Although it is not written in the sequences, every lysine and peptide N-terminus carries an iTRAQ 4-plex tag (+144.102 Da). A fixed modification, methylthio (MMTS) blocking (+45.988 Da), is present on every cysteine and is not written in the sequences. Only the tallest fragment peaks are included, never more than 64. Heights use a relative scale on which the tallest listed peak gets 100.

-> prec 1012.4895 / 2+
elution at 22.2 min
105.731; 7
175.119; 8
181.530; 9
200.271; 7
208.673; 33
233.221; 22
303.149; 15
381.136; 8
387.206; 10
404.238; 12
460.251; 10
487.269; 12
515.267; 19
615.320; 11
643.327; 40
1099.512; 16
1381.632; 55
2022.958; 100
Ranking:
1. GQGQQPGQGQSGYFPTSR [high]
Mods: only the fixed ones | Theoretical neutral mass: 2022.9630 Da | Mass error: +0.7 ppm | Cleavages seen: 6 of 17 | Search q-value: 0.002 | Precursor neutral mass: 2022.964 Da
Fragment annotation:
105.731; 7 [unknown]
175.119; 8 [y1]
181.530; 9 [unknown]
200.271; 7 [unknown]
208.673; 33 [unknown]
233.221; 22 [unknown]
303.149; 15 [unknown]
381.136; 8 [unknown]
387.206; 10 [b3]
404.238; 12 [unknown]
460.251; 10 [y4]
487.269; 12 [a4]
515.267; 19 [b4]
615.320; 11 [unknown]
643.327; 40 [b5]
1099.512; 16 [y10]
1381.632; 55 [y13]
2022.958; 100 [unknown]

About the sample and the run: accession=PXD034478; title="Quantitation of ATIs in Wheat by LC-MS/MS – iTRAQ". Organisms in this study: Triticum aestivum and Triticum turgidum subsp. durum. Amylase/trypsin inhibitors (ATIs) were silenced in common wheat (Bobwhite, by RNAi) and durum wheat (Svevo, by CRISPR-Cas9 editing), and controls and silenced lines were compared by several LC-MS/MS quantitation approaches. In this iTRAQ dataset each durum or common wheat repetition combined the control cultivar (two channels) and one silenced line (two channels) in a 4-plex, fractionated into 12 high-pH fractions. The sample: material: wholemeal flour (grain); extract: total extractable protein (50% 1-propanol, Tris-HCl, DTT), tryptic peptides; itraq mix: control cultivar (114, 116) and ATI-silenced line (115, 117). The proteins had been digested by trypsin. Measurements were performed with Q Exactive HF as the instrument.